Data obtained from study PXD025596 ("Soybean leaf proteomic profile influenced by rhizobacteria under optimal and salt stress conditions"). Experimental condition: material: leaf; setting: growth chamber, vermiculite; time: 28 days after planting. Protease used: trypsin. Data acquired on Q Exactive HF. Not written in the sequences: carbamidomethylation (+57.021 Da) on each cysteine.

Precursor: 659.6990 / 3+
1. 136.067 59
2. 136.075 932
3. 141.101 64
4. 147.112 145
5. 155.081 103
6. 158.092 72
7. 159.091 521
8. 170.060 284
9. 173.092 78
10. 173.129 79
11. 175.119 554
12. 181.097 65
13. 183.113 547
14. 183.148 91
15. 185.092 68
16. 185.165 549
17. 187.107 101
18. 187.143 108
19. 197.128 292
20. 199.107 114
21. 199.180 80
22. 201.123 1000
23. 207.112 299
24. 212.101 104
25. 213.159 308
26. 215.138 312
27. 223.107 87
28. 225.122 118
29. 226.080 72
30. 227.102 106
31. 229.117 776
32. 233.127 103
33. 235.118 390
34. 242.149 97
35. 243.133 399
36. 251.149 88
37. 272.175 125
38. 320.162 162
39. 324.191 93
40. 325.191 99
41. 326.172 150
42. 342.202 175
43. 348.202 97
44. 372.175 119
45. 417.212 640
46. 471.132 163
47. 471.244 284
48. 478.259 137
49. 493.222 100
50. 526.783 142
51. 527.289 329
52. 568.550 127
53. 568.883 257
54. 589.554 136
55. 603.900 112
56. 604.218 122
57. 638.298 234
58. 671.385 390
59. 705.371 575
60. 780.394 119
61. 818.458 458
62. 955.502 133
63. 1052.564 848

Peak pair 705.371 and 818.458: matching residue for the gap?
The residue mass of leucine or isoleucine (L/I) is 113.084, which matches the gap of 113.087.

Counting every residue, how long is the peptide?
Peptide length = 17 residues.

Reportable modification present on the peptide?
No reportable modification.

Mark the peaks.
y1+: 175.119
y4+: 493.222
y6+: 705.371
y7+: 818.458
y8+: 955.502
y8++: 478.259
y9+: 1052.564
y9++: 526.783
b2+: 229.117
b3+: 342.202
y1-NH3+: 158.092
b3-H2O+: 324.191
a2+: 201.123
internal LPH: 348.202
internal ELE: 372.175
internal VELE: 471.244

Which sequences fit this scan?
EVLVELELPHLLVSCAR
ID confidence: 99%
Next best: -

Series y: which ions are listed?
y1, y4, y6, y7, y8 and y9.

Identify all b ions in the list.
b2 and b3.